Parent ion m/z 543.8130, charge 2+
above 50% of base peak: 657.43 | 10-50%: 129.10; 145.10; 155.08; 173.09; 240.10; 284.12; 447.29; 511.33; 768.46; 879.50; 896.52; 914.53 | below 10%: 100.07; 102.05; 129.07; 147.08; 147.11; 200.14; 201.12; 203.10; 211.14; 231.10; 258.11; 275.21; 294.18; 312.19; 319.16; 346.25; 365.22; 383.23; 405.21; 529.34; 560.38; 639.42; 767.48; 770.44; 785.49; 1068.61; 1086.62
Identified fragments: y1 +K 147.11, y2 +K 275.21, y3 +A 346.25, y4 +T 447.29, y5 +L 560.38, y6 +P 657.43, y7 +Q 785.49, y8 +E 914.53, b2 +AT 173.09, y1-18 129.10, y6-18 639.42, y7-18 767.48, y7-17 768.46, y8-18 896.52, b2-18 155.08, b3-18 284.12, a2 145.10, p 1086.62, int(AK) 200.14, int(TE-28) 203.10, int(PL) 211.14, int(TE) 231.10, int(EQ-18) 240.10, int(EQ) 258.11, int(PLT-18) 294.18, int(PLT) 312.19, int(PLTA) 383.23, int(PLTAK) 511.33, Imm-E 102.05
Putative peptide: ATEQPLTAKK (confident)
PTMs: none
Formula: C47H83N13O16
Calculated monoisotopic mass: 1085.6081 Da
Precursor error: +3.1 ppm
Share of listed intensity explained: 87%
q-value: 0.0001
Protein: Nucleotide exchange factor SIL1 (SIL1, Q9H173)
Location: 278-287
Taxon: Homo sapiens
Residues whose order the peaks leave open: A1-T2

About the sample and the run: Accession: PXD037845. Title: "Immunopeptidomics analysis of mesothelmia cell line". The sample analysed here came from Homo sapiens. The peptides were not produced by a protease digestion step. For these measurements the instrument was Orbitrap Fusion.